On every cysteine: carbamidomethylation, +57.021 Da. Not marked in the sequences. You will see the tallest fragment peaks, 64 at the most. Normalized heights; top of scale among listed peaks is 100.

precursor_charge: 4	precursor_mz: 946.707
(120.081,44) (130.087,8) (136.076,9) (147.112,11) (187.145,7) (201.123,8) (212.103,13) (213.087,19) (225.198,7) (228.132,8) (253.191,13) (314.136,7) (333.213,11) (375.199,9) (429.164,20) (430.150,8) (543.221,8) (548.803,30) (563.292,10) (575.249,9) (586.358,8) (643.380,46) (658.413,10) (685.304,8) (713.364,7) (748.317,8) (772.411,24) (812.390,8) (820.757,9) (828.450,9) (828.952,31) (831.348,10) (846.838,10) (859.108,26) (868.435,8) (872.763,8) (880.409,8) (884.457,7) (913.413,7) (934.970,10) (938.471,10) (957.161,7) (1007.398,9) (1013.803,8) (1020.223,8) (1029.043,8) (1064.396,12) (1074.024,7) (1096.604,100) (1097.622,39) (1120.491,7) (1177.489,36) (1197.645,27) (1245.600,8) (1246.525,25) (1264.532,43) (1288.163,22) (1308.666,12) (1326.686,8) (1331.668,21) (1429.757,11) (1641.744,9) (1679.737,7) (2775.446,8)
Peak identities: 147.112 -> y1, 333.213 -> y3, 586.358 -> y6, 643.380 -> y7, 772.411 -> y8, 1096.604 -> y11, 548.803 -> y11^2+, 1197.645 -> y12, 1007.398 -> b9, 1064.396 -> b10, 1177.489 -> b11, 1264.532 -> b12, 846.838 -> b16^2+, 130.087 -> y1-NH3, 1308.666 -> y13-NH3, 1246.525 -> b12-H2O, 201.123 -> int LS, 212.103 -> int PN, 213.087 -> int PD, 228.132 -> int VQ, 314.136 -> int PDT, 429.164 -> int PDTD, 120.081 -> Imm-F, 136.076 -> Imm-Y
Rank 1: GSETSHCFTGLSPDTDYGVTVFVQTPNLEGPGVSVK isolated at M+1
Match probability: 0.85
Modifications: only the fixed ones; Molecular formula: C165H252N42O58S; Calculated monoisotopic mass: 3781.7781 Da; Explained intensity: 55%; Cleavages seen: 12 of 35; From protein: Collagen alpha-1(XII) chain (COL12A1, Q99715); Species: Homo sapiens

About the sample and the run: Species of origin: Homo sapiens. Sample conditions: fraction: 10. The sample was digested using trypsin. Fragmented using HCD.